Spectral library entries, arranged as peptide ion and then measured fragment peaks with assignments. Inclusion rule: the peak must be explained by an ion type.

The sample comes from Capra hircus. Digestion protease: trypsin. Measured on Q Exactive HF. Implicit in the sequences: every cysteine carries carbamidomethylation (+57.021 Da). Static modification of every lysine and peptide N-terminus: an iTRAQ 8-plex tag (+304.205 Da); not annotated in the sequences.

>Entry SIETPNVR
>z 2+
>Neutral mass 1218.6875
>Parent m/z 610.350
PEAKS
[102.055, 0.179] (Imm-E)
[175.119, 1.000] (y1)
[311.172, 0.229] (internal PNV)
[371.204, 0.216] (y3-NH3)
[392.241, 0.442] (b1)
[468.258, 0.638] (y4-NH3)
[485.282, 0.532] (y4)
[505.323, 0.235] (b2)
[569.304, 0.166] (y5-NH3)
[586.331, 0.846] (y5)
[634.366, 0.428] (b3)
[715.374, 0.425] (y6)
[717.406, 0.209] (b4-H2O)
[735.415, 0.309] (b4)
[828.456, 0.365] (y7)
[946.513, 0.221] (b6)
Estimated confidence: 99%